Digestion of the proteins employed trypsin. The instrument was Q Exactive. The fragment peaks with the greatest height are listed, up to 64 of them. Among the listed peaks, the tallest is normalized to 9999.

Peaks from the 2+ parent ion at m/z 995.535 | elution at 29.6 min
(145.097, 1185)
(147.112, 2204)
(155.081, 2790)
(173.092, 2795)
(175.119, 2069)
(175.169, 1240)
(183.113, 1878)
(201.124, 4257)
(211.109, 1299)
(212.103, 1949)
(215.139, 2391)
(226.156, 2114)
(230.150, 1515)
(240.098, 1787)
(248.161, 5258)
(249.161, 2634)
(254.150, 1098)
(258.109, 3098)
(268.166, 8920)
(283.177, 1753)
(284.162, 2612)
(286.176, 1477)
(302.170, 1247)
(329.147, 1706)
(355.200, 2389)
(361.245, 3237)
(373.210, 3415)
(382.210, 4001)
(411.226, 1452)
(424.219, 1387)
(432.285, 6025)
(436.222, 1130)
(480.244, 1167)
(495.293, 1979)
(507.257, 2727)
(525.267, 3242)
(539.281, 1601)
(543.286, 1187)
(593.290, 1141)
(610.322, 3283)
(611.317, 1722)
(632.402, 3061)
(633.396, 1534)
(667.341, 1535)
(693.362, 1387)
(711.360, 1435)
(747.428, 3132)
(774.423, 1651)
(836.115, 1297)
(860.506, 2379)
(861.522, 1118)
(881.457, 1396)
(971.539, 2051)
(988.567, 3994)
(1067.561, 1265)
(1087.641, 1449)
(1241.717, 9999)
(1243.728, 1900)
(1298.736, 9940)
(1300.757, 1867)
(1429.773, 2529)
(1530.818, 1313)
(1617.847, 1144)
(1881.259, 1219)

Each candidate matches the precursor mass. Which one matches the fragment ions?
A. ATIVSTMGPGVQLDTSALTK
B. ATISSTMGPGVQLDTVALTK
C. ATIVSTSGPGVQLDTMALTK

Choice B (ATISSTMGPGVQLDTVALTK).

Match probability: 0.99
Peak assignments: y(12) (1241.717), y(13) (1298.736), b(3)-H2O (268.166), y(4) (432.285), y(2) (248.161), int IS (201.124), int PGVQ (382.210), y(9) (988.567), b(4) (373.210), int PGVQLD (610.322), y(3) (361.245), y(7) (747.428), y(6) (632.402), b(2) (173.092), b(2)-H2O (155.081), int TIS-H2O (284.162), y(14) (1429.773), int TI (215.139), b(4)-H2O (355.200), y(8) (860.506), y(1) (147.112), y(9)-NH3 (971.539), int PGVQL (495.293), int GPG (212.103), int IS-H2O (183.113), y(2)-H2O (230.150), b(3) (286.176), y(10) (1087.641), y(15) (1530.818), int TIS (302.170), b(6)-H2O (543.286), a(2) (145.097), y(16) (1617.847), int PGV (254.150)